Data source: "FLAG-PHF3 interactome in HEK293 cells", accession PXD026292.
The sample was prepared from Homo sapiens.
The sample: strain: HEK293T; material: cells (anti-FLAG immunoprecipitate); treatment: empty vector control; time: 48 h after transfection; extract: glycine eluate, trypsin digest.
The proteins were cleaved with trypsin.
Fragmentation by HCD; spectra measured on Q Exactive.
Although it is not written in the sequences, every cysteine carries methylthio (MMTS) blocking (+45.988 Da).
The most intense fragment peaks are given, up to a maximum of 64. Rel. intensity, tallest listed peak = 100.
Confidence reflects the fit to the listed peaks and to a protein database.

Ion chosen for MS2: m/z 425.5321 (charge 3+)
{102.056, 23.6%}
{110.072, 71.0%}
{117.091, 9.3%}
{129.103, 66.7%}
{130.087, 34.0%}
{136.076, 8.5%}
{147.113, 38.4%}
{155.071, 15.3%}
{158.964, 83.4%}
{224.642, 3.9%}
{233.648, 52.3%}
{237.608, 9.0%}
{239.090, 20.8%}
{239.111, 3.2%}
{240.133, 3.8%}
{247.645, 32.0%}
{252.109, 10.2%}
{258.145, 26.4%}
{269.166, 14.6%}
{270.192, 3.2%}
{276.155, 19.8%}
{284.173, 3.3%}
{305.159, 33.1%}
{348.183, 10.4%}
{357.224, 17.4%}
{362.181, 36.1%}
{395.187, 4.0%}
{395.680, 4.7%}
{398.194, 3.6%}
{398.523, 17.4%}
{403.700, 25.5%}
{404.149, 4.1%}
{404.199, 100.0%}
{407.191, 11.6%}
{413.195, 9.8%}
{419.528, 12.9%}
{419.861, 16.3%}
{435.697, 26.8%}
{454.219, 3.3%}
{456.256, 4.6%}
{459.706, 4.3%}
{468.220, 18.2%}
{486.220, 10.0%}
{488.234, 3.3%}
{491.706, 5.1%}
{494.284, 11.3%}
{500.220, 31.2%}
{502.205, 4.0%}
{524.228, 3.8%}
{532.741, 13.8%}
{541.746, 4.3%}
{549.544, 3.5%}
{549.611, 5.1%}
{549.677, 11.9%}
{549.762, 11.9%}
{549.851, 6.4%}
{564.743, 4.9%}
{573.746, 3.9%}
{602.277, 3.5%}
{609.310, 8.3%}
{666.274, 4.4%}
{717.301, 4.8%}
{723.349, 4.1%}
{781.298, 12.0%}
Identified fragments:
- 147.113: y1 +K
- 276.155: y2 +E
- 666.274: y5 +NM[Oxidation]E
- 781.298: y6 +D
- 270.192: b2 +RL
- 357.224: b3 +S
- 494.284: b4 +H
- 247.645: b4^2+
- 609.310: b5 +D
- 305.159: b5^2+
- 723.349: b6 +N
- 362.181: b6^2+
- 435.697: b7^2+ +M[Oxidation]
- 500.220: b8^2+ +E
- 564.743: b9^2+ +E
- 129.103: y1-18
- 130.087: y1-17
- 258.145: y2-18
- 488.234: y4-64
- 602.277: y5-64
- 717.301: y6-64
- 491.706: b8-17^2+
- 404.199: precursor-64^3+
- 419.528: precursor-18^3+
- 102.056: E immonium
- 110.072: H immonium
- 419.861: precursor-18^3+ 13C
Peptide: RLSHDNM[Oxidation]EEK
Estimated probability: 0.99
Chemical formula: C50H83N17O20S; Theoretical neutral mass: 1273.5721 Da; Backbone bonds with an ion: 8 of 9; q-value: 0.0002; Source protein: Serine/threonine-protein phosphatase 1 regulatory subunit 10 (PPP1R10, Q96QC0); Taxon: Homo sapiens; Observed mass: 1273.574 Da; Residues the ladder does not order: R1-L2